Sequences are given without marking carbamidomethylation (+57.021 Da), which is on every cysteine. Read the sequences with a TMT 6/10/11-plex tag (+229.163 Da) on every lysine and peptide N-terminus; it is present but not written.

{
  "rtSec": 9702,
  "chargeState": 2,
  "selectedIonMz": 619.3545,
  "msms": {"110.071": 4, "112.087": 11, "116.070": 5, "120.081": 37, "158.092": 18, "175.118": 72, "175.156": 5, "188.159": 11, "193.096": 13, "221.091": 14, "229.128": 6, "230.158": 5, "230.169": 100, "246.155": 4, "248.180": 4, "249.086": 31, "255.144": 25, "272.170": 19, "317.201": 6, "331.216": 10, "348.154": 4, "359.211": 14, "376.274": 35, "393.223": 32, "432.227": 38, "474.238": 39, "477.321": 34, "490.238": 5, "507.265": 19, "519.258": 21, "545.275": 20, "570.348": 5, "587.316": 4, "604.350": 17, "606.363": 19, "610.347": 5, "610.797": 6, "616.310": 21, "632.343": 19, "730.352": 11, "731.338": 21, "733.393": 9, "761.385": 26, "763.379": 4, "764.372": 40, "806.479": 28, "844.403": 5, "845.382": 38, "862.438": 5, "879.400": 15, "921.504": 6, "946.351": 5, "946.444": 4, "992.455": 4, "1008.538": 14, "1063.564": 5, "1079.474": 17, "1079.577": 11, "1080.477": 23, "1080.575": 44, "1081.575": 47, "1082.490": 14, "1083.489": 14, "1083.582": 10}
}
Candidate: SDSIETK
Probability correct: 0.99
Calculated mass: 1236.6967 Da
Mass error: -1.8 ppm
Bonds covered: 6 of 6
Taxon: Chlamydomonas reinhardtii
Observed mass: 1236.694 Da
Interpreted peaks: whole tag at 230.17 | b2 at 432.23 | y1 at 376.27 | y2 at 477.32 | y5 at 806.48 | b5 at 761.39 | b3 at 519.26 | y3 at 606.36 | b4 at 632.34 | a4 at 604.35 | a5 at 733.39 | b1 at 317.20 | y6 at 921.50 | prec-H2O++ at 610.35 | b6 at 862.44
Another precursor seems to contribute: EDAANNFAR (2+, m/z 618.81): y1 at 175.12 | y2 at 246.16 | y3 at 393.22 | b2 at 474.24 | y4 at 507.27 | b3 at 545.28 | b4 at 616.31 | b5 at 730.35 | y7 at 763.38

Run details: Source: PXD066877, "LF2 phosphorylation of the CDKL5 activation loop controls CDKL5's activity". Sample: Chlamydomonas reinhardtii. Experimental condition: method: TMT 6-plex, Q Exactive Plus. Enzyme: trypsin. Tandem mass spectra were obtained by HCD.